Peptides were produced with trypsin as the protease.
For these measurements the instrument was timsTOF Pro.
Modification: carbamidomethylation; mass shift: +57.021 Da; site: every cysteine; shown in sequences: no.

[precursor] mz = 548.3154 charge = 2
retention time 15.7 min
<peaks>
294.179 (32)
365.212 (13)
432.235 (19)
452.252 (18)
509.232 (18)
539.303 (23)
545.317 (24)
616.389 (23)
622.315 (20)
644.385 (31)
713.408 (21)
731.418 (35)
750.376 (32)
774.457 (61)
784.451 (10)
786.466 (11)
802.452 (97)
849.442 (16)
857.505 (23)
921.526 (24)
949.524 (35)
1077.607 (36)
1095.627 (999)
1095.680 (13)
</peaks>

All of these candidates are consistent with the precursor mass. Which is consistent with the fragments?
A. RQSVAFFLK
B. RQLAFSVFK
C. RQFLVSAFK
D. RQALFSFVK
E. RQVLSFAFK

The answer is C. The number of matched b and y ions is 1 for A, 3 for B, 9 for C, 1 for D and 5 for E.

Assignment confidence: almost certain
Annotated peaks: y2 294.179, y3 365.212, y4 452.252, b3 432.235, b4 545.317, b5 644.385, b6 731.418, b7 802.452, b8 949.524, y8-H2O 921.526, b6-H2O 713.408, b7-H2O 784.451, a5 616.389, a7 774.457, precursor-H2O++ 539.303, precursor 1095.627